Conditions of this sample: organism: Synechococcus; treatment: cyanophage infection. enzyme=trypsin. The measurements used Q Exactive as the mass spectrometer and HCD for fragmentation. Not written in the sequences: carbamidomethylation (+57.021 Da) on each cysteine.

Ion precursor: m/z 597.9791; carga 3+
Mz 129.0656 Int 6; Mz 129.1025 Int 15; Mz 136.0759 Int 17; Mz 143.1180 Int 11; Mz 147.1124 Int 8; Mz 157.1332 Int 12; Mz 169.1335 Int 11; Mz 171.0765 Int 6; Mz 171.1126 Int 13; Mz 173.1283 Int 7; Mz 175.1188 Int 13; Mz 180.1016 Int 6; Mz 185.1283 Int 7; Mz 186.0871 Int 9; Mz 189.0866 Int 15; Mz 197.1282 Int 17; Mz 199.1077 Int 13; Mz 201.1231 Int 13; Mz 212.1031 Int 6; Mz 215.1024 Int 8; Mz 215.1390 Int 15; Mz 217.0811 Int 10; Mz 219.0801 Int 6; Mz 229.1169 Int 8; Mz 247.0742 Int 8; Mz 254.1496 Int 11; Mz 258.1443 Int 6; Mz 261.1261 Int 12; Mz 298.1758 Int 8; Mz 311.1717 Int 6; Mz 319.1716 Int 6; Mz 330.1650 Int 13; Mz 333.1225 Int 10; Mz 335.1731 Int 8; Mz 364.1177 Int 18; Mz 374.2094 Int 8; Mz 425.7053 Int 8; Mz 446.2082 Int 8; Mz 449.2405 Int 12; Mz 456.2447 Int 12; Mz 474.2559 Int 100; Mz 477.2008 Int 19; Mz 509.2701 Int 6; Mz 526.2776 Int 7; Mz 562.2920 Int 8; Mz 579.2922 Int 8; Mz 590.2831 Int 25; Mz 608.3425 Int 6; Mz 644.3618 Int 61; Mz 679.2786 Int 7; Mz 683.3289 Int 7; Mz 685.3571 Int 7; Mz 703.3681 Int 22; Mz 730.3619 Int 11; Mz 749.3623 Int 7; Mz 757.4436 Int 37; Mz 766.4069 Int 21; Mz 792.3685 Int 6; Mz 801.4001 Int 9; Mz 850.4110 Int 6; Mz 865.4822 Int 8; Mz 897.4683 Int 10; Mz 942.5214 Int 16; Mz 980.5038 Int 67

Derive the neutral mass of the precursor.
The value is 1790.915 Da, the product of (m/z − 1.00728) and 3.

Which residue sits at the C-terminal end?
K (lysine).

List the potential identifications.
SEM[+15.9949]LLLM[+15.9949]GQLGIPTEK
Estimated probability: 0.99

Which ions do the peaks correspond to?
147.1124 [y1], 474.2559 [y4], 644.3618 [y6], 757.4436 [y7], 942.5214 [y9], 217.0811 [b2], 364.1177 [b3], 477.2008 [b4], 590.2831 [b5], 703.3681 [b6], 850.4110 [b7], 129.1025 [y1-H2O], 258.1443 [y2-H2O], 180.1016 [y3-H2O++], 456.2447 [y4-H2O], 229.1169 [y4-NH3++], 685.3571 [b6-H2O], 189.0866 [a2], 562.2920 [a5], 143.1180 [int. LG-CO], 171.1126 [int. LG], 186.0871 [int. GQ], 199.1077 [int. PT], 261.1261 [int. M[+15.9949]L], 333.1225 [int. M[+15.9949]GQ], 374.2094 [int. M[+15.9949]LL], 446.2082 [int. LM[+15.9949]GQ]

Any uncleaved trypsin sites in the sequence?
No missed sites.